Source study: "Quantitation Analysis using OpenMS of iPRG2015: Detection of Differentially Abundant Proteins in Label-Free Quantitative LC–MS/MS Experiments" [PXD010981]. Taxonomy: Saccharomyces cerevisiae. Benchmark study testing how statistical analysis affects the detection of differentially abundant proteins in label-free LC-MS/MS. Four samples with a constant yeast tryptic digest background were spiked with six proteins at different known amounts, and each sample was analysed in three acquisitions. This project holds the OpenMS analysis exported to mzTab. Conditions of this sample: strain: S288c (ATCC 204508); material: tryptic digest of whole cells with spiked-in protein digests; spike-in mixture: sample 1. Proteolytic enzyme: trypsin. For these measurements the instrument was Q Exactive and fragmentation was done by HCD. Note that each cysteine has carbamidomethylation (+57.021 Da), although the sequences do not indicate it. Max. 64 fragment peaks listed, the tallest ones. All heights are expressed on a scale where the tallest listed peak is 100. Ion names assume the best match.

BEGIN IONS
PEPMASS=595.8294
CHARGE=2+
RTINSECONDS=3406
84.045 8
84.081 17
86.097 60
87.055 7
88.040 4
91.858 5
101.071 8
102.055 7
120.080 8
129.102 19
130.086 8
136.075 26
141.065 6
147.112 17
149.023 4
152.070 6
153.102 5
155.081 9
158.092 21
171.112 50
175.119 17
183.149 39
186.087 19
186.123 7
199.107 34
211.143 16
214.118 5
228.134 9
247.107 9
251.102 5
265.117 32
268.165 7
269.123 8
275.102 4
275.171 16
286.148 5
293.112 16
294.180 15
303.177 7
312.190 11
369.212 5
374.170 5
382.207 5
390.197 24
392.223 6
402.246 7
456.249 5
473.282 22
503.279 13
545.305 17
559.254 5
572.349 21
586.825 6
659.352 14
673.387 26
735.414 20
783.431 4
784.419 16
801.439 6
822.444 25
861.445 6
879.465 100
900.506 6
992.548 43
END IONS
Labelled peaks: 175.119 (y1+); 303.177 (y2+); 402.246 (y3+); 473.282 (y4+); 572.349 (y5+); 735.414 (y6+); 822.444 (y7+); 879.465 (y8+); 992.548 (y9+); 545.305 (y10++); 199.107 (b2+); 312.190 (b3+); 369.212 (b4+); 456.249 (b5+); 158.092 (y1-NH3+); 286.148 (y2-NH3+); 294.180 (b3-H2O+); 171.112 (a2+); 586.825 (precursor-H2O++); 183.149 (internal PL-CO); 211.143 (internal PL); 228.134 (internal VQ); 251.102 (internal SY); 268.165 (internal PLG); 84.045 (immonium Q-NH3); 86.097 (immonium L/I); 101.071 (immonium Q); 136.075 (immonium Y)
Suggested sequence: TPLGSYVAVQR [99%]
Mods: none; Chemical formula: C53H87N15O16; Backbone bonds with an ion: 10 of 10; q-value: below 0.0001; Protein match: Nucleolar complex protein 2 (NOC2, P39744); Protein's organism: Saccharomyces cerevisiae